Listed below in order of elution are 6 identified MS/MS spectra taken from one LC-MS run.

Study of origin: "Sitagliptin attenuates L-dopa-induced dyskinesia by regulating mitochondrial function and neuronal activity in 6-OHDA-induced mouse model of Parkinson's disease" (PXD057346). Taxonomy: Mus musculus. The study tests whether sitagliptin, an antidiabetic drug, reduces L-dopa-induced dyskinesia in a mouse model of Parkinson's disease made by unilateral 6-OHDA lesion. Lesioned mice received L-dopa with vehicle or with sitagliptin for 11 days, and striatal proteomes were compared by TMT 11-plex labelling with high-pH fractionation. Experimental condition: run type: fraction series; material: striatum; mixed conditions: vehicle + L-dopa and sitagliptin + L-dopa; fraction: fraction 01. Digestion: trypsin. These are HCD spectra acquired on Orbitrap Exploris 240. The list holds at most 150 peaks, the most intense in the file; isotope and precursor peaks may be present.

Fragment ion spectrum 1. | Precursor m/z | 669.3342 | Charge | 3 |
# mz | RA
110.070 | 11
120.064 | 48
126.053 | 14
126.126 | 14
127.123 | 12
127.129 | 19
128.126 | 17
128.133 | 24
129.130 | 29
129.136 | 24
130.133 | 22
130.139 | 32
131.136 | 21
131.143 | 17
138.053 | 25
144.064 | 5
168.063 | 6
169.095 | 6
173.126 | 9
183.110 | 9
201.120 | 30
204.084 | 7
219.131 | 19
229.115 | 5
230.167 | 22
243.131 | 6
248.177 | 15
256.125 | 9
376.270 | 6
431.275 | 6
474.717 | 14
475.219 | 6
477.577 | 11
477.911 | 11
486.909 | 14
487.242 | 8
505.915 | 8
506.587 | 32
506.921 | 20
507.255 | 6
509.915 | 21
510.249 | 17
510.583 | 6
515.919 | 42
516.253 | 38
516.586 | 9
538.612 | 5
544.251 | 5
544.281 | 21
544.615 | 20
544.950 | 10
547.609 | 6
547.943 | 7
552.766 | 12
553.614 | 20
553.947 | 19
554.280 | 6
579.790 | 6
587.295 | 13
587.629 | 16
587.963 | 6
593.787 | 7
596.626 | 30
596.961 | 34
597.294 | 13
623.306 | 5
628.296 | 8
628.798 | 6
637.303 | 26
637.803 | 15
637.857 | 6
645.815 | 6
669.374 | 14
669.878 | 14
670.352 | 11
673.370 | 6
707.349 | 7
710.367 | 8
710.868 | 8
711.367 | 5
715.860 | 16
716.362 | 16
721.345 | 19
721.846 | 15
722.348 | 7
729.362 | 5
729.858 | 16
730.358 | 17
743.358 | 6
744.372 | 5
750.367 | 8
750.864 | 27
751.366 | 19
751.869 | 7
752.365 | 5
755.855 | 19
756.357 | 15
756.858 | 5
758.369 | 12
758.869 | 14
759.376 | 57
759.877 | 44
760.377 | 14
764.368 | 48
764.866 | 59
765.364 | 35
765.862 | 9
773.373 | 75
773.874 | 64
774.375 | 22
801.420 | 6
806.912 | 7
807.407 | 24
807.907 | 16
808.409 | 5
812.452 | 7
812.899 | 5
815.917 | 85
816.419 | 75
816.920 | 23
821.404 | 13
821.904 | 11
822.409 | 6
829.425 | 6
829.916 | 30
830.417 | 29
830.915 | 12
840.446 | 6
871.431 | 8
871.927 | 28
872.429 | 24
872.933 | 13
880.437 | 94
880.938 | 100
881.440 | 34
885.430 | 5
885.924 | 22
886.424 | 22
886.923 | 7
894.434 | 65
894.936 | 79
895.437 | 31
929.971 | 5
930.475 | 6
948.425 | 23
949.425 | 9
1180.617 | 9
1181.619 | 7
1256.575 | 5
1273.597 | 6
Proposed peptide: [TMT6plex]-SRAEC[Carbamidomethyl]DRVSPASLEVT
P(correct): 99%
Elemental formula: C79[13C]4H141N24[15N]O30S; Protein's organism: Mus musculus
Peak identities: 120.064: y1, 126.126: reporter ion, 127.123: reporter ion, 127.129: reporter ion, 128.126: reporter ion, 128.133: reporter ion, 129.130: reporter ion, 129.136: reporter ion, 130.133: reporter ion, 130.139: reporter ion, 131.136: reporter ion, 131.143: reporter ion, 201.120: y2-H2O, 219.131: y2, 230.167: intact tag, 256.125: internal-SPA, 474.717: b6++, 475.219: b6++ M+1, 544.251: b7-NH3++, 552.766: b7++, 587.295: y11++, 593.787: b8-NH3++, 637.303: b9-NH3++, 637.803: b9-NH3++ M+1, 645.815: b9++, 673.370: b4, 721.345: b11-NH3++, 721.846: b11-NH3++ M+1, 722.348: b11-NH3++ M+2, 729.858: b11++, 730.358: b11++ M+1, 764.368: b12-H2O++, 764.866: b12-NH3++, 765.364: b12-NH3++ M+1, 765.862: b12-NH3++ M+2, 773.373: b12++, 773.874: b12++ M+1, 774.375: b12++ M+2, 821.404: b13-NH3++, 821.904: b13-NH3++ M+1, 822.409: b13-NH3++ M+2, 829.916: b13++, 830.417: b13++ M+1, 830.915: b13++ M+2, 885.430: b14-H2O++, 885.924: b14-NH3++, 886.424: b14-NH3++ M+1, 886.923: b14-NH3++ M+2, 894.434: b14++, 894.936: b14++ M+1, 895.437: b14++ M+2, 948.425: b6, 949.425: b6 M+1, 1273.597: b9-NH3

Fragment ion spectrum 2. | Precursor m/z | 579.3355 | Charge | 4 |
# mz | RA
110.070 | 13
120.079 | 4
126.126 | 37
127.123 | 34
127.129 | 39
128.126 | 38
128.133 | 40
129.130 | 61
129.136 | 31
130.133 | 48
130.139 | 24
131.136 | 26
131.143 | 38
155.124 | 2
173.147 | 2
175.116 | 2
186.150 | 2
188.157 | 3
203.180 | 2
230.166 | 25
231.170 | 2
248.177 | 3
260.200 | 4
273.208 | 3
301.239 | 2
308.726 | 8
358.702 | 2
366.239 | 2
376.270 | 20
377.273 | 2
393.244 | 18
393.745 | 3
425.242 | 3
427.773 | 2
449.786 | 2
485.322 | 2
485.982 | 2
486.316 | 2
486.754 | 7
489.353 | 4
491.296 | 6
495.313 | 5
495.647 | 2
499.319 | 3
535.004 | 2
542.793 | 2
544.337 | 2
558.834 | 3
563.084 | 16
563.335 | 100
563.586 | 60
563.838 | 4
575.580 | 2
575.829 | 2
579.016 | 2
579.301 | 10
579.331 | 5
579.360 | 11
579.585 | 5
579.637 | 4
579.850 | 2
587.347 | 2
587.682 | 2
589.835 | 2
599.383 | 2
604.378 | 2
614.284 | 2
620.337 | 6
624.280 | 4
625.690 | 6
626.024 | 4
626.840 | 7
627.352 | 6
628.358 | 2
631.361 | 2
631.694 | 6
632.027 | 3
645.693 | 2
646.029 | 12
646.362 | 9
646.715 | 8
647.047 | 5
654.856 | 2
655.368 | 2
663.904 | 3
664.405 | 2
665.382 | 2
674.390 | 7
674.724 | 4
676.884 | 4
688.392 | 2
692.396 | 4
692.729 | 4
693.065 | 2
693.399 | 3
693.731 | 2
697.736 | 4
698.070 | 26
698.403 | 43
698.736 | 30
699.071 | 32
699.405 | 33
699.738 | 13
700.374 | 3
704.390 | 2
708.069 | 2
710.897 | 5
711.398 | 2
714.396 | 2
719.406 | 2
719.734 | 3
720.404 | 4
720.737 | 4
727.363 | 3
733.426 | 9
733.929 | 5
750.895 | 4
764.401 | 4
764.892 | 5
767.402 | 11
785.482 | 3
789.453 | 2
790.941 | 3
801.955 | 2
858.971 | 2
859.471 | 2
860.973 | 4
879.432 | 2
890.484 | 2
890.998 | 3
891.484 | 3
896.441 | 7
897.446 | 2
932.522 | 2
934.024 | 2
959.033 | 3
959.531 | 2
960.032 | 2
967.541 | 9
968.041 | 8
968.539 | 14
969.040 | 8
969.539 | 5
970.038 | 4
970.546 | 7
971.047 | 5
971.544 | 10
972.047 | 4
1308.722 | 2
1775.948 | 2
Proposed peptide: [TMT6plex]-M[Oxidation]K[TMT6plex]DIVK[TMT6plex]EFEDK[TMT6plex]
P(correct): 90%
Elemental formula: C93[13C]16H180N18[15N]4O29S; Protein's organism: Mus musculus
Peak identities: 120.079: Imm-F, 126.126: reporter ion, 127.123: reporter ion, 127.129: reporter ion, 128.126: reporter ion, 128.133: reporter ion, 129.130: reporter ion, 129.136: reporter ion, 130.133: reporter ion, 130.139: reporter ion, 131.136: reporter ion, 131.143: reporter ion, 230.166: intact tag, 231.170: intact tag M+1, 376.270: y1, 377.273: y1 M+1, 425.242: b3++, 491.296: y2, 563.335: precursor-CH4SO++++, 563.586: precursor-CH4SO++++ M+1, 563.838: precursor-CH4SO++++ M+2, 579.331: precursor++++, 579.585: precursor++++ M+1, 620.337: y3, 627.352: y6++, 646.715: y10+++, 647.047: y10+++ M+1, 676.884: y7++, 733.426: y8++, 733.929: y8++ M+1, 767.402: y4, 785.482: b3-CH4SO, 790.941: y9++, 896.441: y5, 897.446: y5 M+1

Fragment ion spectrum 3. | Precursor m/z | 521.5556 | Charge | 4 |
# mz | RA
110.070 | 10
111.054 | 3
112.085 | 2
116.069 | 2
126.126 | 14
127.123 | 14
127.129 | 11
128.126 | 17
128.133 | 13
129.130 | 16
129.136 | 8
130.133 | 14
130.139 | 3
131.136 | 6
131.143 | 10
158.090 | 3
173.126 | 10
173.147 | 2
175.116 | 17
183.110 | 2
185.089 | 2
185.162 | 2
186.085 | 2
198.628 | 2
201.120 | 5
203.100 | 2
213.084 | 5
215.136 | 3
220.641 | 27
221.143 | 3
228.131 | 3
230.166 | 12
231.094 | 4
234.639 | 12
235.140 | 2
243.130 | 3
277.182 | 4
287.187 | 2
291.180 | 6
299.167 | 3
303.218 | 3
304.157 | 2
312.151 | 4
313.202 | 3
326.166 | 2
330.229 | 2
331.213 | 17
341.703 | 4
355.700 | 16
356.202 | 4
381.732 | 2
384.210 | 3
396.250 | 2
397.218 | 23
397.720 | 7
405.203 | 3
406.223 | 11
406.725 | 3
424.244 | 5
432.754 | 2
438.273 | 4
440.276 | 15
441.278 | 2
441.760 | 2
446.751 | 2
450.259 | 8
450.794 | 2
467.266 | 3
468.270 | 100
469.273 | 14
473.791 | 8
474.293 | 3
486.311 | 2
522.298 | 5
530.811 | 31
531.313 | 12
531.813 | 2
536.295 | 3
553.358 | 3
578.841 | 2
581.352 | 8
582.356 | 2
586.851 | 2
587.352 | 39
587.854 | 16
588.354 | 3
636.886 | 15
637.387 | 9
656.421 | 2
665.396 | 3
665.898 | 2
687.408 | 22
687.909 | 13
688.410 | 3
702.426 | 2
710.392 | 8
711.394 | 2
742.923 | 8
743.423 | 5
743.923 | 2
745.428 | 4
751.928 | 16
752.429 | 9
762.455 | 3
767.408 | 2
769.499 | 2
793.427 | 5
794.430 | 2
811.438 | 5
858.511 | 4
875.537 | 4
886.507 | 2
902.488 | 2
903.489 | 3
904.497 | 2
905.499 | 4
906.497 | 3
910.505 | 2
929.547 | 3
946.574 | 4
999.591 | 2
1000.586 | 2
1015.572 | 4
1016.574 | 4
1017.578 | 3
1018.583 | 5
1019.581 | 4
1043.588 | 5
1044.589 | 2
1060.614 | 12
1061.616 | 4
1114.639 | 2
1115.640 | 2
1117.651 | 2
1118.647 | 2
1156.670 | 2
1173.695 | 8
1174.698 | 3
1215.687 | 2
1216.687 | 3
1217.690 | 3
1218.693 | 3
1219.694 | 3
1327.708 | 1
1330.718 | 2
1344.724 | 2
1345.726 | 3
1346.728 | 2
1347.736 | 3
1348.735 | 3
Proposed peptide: [TMT6plex]-THIETVINALK[TMT6plex]TER
P(correct): 99%
Elemental formula: C86[13C]8H161N23[15N]2O27; Protein's organism: Mus musculus
Peak identities: 110.070: Imm-H, 112.085: Imm-R-NH3, 126.126: reporter ion, 127.123: reporter ion, 127.129: reporter ion, 128.126: reporter ion, 128.133: reporter ion, 129.130: reporter ion, 129.136: reporter ion, 130.133: reporter ion, 130.139: reporter ion, 131.136: reporter ion, 131.143: reporter ion, 158.090: y1-NH3, 173.126: internal-TV-CO, 175.116: y1, 183.110: internal-TV-H2O, 186.085: internal-NA, 201.120: internal-TV, 203.100: internal-ET-CO, 213.084: internal-ET-H2O, 215.136: internal-IE-CO, 228.131: internal-IN, 230.166: intact tag, 231.094: internal-ET, 234.639: b2++, 235.140: b2++ M+1, 243.130: internal-IE, 291.180: b3++, 299.167: internal-INA, 303.218: a1, 304.157: y2, 331.213: b1, 355.700: b4++, 356.202: b4++ M+1, 381.732: y4++, 397.218: b5-H2O++, 397.720: b5-H2O++ M+1, 405.203: y3, 406.223: b5++, 406.725: b5++ M+1, 438.273: y5++, 440.276: a2, 441.278: a2 M+1, 446.751: b6-H2O++, 450.259: b2-H2O, 468.270: b2, 469.273: b2 M+1, 473.791: y6++, 474.293: y6++ M+1, 530.811: y7++, 531.313: y7++ M+1, 531.813: y7++ M+2, 553.358: a3, 578.841: y8-NH3++, 581.352: b3, 582.356: b3 M+1, 587.352: y8++, 587.854: y8++ M+1, 588.354: y8++ M+2, 636.886: y9++, 637.387: y9++ M+1, 656.421: internal-NALK[TMT6plex], 687.408: y10++, 687.909: y10++ M+1, 688.410: y10++ M+2, 710.392: b4, 711.394: b4 M+1, 742.923: y11-H2O++, 743.423: y11-H2O++ M+1, 743.923: y11-H2O++ M+2, 745.428: y4-NH3, 751.928: y11++, 752.429: y11++ M+1, 762.455: y4, 793.427: b5-H2O, 794.430: b5-H2O M+1, 811.438: b5, 858.511: y5-NH3, 875.537: y5, 910.505: b6, 929.547: y6-NH3, 946.574: y6, 1043.588: y7-NH3, 1044.589: y7-NH3 M+1, 1060.614: y7, 1061.616: y7 M+1, 1156.670: y8-NH3, 1173.695: y8, 1174.698: y8 M+1

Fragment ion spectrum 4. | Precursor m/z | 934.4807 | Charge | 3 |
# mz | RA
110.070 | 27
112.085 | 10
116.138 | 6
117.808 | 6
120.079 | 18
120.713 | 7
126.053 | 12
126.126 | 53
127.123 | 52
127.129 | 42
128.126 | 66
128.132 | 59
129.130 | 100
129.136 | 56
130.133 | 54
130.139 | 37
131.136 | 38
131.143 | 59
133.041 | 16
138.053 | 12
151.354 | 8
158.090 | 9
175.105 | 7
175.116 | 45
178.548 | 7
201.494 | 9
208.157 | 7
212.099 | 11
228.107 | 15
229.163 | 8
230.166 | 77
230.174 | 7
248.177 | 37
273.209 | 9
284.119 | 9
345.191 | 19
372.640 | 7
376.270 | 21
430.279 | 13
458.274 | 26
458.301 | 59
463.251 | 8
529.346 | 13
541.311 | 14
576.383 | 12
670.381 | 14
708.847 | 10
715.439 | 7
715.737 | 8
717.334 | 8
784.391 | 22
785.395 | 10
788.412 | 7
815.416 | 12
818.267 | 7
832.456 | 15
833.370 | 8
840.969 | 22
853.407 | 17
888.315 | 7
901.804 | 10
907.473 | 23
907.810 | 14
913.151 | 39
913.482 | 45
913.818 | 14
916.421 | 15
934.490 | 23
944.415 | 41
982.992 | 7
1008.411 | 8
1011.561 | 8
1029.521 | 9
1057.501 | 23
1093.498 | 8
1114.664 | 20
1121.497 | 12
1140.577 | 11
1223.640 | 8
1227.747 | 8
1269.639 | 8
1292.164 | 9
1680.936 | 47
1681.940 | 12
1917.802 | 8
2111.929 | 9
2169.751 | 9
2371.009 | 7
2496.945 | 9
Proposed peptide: [TMT6plex]-DLM[Oxidation]ENC[Carbamidomethyl]IPNNQLSK[TMT6plex]PDALVR
P(correct): 90%
Elemental formula: C113[13C]8H203N31[15N]2O38S2; Protein's organism: Mus musculus
Peak identities: 112.085: Imm-R-NH3, 126.126: reporter ion, 127.123: reporter ion, 127.129: reporter ion, 128.126: reporter ion, 128.132: reporter ion, 129.130: reporter ion, 129.136: reporter ion, 130.133: reporter ion, 130.139: reporter ion, 131.136: reporter ion, 131.143: reporter ion, 133.041: Imm-C(cam), 158.090: y1-NH3, 175.116: y1, 230.166: intact tag, 284.119: internal-PDA, 345.191: b1, 430.279: a2, 458.274: b2, 458.301: y4, 541.311: b3-CH4SO, 670.381: y6, 784.391: b5-CH4SO, 785.395: b5-CH4SO M+1, 832.456: y13-NH3++, 840.969: y13++, 913.151: precursor-CH4SO+++, 913.482: precursor-CH4SO+++ M+1, 913.818: precursor-CH4SO+++ M+2, 944.415: b6-CH4SO, 1008.411: b6, 1057.501: b7-CH4SO, 1093.498: a7, 1114.664: y8, 1121.497: b7, 1227.747: y9, 1680.936: y13, 1681.940: y13 M+1

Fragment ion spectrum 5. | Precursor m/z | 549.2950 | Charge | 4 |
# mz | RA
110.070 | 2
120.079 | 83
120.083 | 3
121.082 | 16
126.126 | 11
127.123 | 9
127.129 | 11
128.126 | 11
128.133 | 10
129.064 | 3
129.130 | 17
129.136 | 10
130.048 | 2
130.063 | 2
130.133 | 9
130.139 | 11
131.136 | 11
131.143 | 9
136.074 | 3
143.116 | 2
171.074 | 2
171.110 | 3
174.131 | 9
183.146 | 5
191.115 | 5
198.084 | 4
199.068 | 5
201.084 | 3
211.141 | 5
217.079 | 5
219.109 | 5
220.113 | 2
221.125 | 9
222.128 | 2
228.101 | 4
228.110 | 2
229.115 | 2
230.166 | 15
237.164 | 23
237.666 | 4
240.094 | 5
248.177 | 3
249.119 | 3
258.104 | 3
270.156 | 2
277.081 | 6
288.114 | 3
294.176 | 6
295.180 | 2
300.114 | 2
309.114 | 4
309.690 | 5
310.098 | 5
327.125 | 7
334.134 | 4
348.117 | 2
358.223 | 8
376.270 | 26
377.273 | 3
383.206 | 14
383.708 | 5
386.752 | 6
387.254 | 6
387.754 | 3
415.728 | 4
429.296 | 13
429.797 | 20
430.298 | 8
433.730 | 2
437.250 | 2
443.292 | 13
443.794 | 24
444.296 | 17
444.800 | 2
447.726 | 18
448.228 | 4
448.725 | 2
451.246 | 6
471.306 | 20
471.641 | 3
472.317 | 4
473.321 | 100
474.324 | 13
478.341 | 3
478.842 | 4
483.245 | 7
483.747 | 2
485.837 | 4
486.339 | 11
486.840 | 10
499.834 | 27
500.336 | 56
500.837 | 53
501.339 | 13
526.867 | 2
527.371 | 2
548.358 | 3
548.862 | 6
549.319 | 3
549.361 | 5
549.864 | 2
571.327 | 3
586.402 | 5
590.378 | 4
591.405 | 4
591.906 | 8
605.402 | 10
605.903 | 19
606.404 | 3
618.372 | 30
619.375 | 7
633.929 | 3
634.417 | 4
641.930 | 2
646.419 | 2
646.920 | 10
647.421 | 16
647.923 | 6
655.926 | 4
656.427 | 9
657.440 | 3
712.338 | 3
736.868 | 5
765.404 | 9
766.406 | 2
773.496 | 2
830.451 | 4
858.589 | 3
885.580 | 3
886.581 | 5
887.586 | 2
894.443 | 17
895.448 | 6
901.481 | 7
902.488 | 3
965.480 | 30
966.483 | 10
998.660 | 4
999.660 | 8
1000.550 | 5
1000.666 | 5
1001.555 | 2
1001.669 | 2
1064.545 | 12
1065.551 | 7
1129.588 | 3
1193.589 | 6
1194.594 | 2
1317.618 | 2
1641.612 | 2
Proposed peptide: [TMT6plex]-QLFM[Oxidation]EAVEQSEALPK[TMT6plex]
P(correct): 99%
Elemental formula: C92[13C]8H162N20[15N]2O30S; Protein's organism: Mus musculus
Peak identities: 120.079: Imm-F, 121.082: Imm-F M+1, 126.126: reporter ion, 127.123: reporter ion, 127.129: reporter ion, 128.126: reporter ion, 128.133: reporter ion, 129.130: reporter ion, 129.136: reporter ion, 130.133: reporter ion, 130.139: reporter ion, 131.136: reporter ion, 131.143: reporter ion, 143.116: internal-AV-CO, 171.110: internal-AV, 183.146: internal-LP-CO, 199.068: internal-SE-H2O, 201.084: internal-EA, 211.141: internal-LP, 217.079: internal-SE, 229.115: internal-VE, 230.166: intact tag, 237.164: y2++, 237.666: y2++ M+1, 240.094: internal-EQ-H2O, 258.104: internal-EQ, 277.081: internal-M[Oxidation]E, 288.114: internal-SEA, 348.117: internal-M[Oxidation]EA, 358.223: b1, 376.270: y1, 377.273: y1 M+1, 471.306: b2, 473.321: y2, 474.324: y2 M+1, 586.402: y3, 590.378: a3, 618.372: b3, 619.375: b3 M+1, 657.440: y4, 765.404: b4, 766.406: b4 M+1, 830.451: b5-CH4SO, 894.443: b5, 895.448: b5 M+1, 901.481: b6-CH4SO, 902.488: b6-CH4SO M+1, 965.480: b6, 966.483: b6 M+1, 1000.550: b7-CH4SO, 1001.555: b7-CH4SO M+1, 1064.545: b7, 1065.551: b7 M+1, 1129.588: b8-CH4SO, 1193.589: b8, 1194.594: b8 M+1

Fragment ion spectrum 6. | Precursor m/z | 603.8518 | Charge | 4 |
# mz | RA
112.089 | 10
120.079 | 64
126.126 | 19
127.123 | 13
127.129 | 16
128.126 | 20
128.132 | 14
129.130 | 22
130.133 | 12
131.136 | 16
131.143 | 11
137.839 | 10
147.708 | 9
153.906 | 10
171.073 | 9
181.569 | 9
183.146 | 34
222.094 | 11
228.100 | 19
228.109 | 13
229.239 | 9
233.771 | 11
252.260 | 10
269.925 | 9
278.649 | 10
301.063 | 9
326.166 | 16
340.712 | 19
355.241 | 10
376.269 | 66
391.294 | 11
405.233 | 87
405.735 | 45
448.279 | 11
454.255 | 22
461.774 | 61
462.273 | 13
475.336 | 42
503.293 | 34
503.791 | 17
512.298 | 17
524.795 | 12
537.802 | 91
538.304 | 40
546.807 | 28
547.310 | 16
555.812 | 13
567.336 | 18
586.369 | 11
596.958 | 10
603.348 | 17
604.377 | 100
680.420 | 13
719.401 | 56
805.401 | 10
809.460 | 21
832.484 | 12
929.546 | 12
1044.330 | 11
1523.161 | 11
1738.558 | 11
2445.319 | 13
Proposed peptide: [TMT6plex]-SHILELTSIIFPIDEVK[TMT6plex]
P(correct): 99%
Elemental formula: C107[13C]8H188N22[15N]2O31; Protein's organism: Mus musculus
Peak identities: 120.079: Imm-F, 126.126: reporter ion, 127.123: reporter ion, 127.129: reporter ion, 128.126: reporter ion, 128.132: reporter ion, 129.130: reporter ion, 130.133: reporter ion, 131.136: reporter ion, 131.143: reporter ion, 326.166: internal-PID, 340.712: b4++, 376.269: y1, 405.233: b5++, 405.735: b5++ M+1, 454.255: b2, 461.774: b6++, 462.273: b6++ M+1, 475.336: y2, 503.293: b7-H2O++, 503.791: b7-H2O++ M+1, 512.298: b7++, 546.807: b8-H2O++, 547.310: b8-H2O++ M+1, 555.812: b8++, 567.336: b3, 586.369: y3-H2O, 680.420: b4, 719.401: y4, 809.460: b5, 832.484: y5